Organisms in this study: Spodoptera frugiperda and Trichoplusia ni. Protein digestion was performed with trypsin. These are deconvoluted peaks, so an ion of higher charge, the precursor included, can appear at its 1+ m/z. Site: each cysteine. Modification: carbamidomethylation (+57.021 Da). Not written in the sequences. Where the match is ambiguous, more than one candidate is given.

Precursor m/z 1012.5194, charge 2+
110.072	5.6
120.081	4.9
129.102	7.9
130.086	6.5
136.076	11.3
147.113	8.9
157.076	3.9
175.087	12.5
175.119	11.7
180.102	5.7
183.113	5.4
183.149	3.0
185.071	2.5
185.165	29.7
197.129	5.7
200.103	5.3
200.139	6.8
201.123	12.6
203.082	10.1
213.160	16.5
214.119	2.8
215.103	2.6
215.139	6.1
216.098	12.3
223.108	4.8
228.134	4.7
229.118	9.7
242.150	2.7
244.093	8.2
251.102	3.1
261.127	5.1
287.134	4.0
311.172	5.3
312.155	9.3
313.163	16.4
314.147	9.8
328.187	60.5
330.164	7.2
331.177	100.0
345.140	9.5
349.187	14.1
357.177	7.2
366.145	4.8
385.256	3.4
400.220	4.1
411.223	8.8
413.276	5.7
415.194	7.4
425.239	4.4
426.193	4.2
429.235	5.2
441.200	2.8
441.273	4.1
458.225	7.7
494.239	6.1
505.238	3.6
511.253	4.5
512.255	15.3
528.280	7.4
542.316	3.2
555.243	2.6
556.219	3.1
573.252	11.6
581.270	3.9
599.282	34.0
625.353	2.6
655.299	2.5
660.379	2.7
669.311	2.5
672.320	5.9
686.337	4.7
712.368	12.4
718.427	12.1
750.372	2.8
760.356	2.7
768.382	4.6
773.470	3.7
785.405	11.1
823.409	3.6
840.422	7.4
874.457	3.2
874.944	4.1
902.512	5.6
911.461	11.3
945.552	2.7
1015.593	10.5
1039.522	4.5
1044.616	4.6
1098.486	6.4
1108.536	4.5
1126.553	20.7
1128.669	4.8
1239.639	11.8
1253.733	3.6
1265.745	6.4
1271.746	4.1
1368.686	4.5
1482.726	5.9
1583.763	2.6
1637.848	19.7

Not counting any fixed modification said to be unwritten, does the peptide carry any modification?
Yes. Present: oxidation on W16.

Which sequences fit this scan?
1) IVDLTNEISQAQISYW(+15.99)K	90%

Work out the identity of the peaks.
129.102: y1-H2O; 130.086: y1-NH3; 136.076: imm. Y; 147.113: y1; 185.165: a2; 213.160: b2; 287.134: SQA internal; 312.155: DLT-H2O internal; 328.187: b3; 330.164: DLT internal; 331.177: y2-H2O; 345.140: TNE internal; 349.187: y2; 357.177: NEI internal; 400.220: ISQA internal; 413.276: a4; 415.194: SQAQ internal; 429.235: VDLT internal; 441.273: b4; 458.225: LTNE internal; 494.239: y3-H2O; 512.255: y3; 542.316: b5; 581.270: y4-H2O; 599.282: y4; 712.368: y5; 768.382: b7-NH3; 785.405: b7; 840.422: y6; 911.461: y7; 1039.522: y8; 1108.536: y9-H2O; 1126.553: y9; 1239.639: y10; 1368.686: y11; 1482.726: y12; 1583.763: y13

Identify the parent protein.
Alanine--tRNA ligase (SFRICE_040115, A0A2H1WK48, Spodoptera frugiperda), residues 855 to 871; it is shared, with other genes numbering 1.